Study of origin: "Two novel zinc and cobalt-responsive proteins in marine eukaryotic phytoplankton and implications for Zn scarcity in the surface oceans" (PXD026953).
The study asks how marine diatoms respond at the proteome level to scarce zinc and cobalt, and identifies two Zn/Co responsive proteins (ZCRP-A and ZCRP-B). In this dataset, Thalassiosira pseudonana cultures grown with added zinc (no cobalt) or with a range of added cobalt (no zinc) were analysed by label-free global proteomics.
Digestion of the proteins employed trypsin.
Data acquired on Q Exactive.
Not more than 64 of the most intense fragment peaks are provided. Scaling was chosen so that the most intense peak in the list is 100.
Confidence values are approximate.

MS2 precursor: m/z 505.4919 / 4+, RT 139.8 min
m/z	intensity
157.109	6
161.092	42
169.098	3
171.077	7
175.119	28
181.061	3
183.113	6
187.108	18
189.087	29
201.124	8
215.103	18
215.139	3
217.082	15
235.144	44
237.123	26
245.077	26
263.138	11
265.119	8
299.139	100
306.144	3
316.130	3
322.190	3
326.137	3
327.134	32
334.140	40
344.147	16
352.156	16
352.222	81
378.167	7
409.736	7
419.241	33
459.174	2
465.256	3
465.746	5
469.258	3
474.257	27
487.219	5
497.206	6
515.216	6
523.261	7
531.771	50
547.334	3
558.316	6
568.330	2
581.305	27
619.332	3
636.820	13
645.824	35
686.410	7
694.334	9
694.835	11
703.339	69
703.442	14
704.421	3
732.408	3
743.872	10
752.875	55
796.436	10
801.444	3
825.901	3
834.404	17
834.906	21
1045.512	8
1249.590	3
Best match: STYYVDEVDEDKRPFR (0.99)
Modified residues: none
Calculated monoisotopic mass: 2017.9381 Da
Matched intensity: 93%
Cleavages seen: 13 of 15
Source protein: RL5, ribosomal protein 5, 60S large ribosomal subunit (RL5, B5YLN7)
Position in protein: 137-152
Neutral mass: 2017.938 Da
Residues the ladder does not order: S1-T2, K12-R13
Peak annotations:
y1-H2O 157.109
a2 161.092
b2-H2O 171.077
y1 175.119
int VD-CO 187.108
b2 189.087
int VD 215.103
int DE-CO 217.082
int YV-CO 235.144
int TY-CO 237.123
int DE 245.077
int YV 263.138
int TY 265.119
int YY-CO 299.139
y2 322.190
int VDE-H2O 326.137
int YY 327.134
b3-H2O 334.140
int VDE 344.147
y5++ 352.222
int YVD 378.167
y6++ 409.736
y3 419.241
int DEVD 459.174
y7-H2O++ 465.256
y7-NH3++ 465.746
y7++ 474.257
a4 487.219
b4-H2O 497.206
b4 515.216
y8-NH3++ 523.261
y8++ 531.771
y4-NH3 558.316
y9++ 581.305
y10-H2O++ 636.820
y10++ 645.824
y5-NH3 686.410
y11-H2O++ 694.334
y11-H2O++ M+1 694.835
y11++ 703.339
y5 703.442
y12-H2O++ 743.872
y12++ 752.875
y6-NH3 801.444
y13-NH3++ 825.901
y13++ 834.404
y13++ M+1 834.906
y8-NH3 1045.512